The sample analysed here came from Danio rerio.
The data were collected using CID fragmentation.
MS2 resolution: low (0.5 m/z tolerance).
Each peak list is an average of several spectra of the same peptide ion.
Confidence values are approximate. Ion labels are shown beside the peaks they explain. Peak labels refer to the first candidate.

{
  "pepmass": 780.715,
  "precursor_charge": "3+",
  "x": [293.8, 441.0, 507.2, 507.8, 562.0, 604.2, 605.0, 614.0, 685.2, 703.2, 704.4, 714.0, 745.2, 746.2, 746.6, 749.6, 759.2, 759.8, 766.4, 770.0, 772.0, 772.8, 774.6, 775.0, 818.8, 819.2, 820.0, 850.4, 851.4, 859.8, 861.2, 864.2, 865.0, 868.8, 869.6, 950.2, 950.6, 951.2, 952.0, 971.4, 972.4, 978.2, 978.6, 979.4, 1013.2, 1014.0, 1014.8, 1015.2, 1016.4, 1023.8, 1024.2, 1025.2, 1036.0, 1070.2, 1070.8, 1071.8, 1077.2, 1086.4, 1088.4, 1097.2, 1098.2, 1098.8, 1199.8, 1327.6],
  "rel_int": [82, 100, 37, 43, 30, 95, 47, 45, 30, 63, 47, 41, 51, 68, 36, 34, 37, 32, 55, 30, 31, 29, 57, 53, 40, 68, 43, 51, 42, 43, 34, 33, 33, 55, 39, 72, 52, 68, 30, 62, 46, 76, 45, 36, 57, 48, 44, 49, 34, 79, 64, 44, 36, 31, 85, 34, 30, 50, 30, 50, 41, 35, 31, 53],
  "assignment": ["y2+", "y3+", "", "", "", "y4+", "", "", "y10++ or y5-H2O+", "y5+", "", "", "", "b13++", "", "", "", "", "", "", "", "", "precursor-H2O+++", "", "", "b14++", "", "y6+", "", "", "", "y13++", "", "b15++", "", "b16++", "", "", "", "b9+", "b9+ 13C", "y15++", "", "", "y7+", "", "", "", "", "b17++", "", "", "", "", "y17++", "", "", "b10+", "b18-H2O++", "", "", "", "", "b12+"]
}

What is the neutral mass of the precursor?
2339.123 Da, obtained as 3 × (m/z − 1.00728).

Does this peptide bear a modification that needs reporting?
Affirmative: oxidation on M14 and oxidation on M17.

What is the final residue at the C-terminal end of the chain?
Lysine, i.e. K.

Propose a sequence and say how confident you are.
VTAINDPFIDLQYM(+15.99)VYM(+15.99)FK
Confidence in the match: almost certain
Other contenders: nothing close

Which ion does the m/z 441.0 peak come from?
m/z 441.0 is assigned as y3+, that is, the last 3 residues (MFK), charge 1+.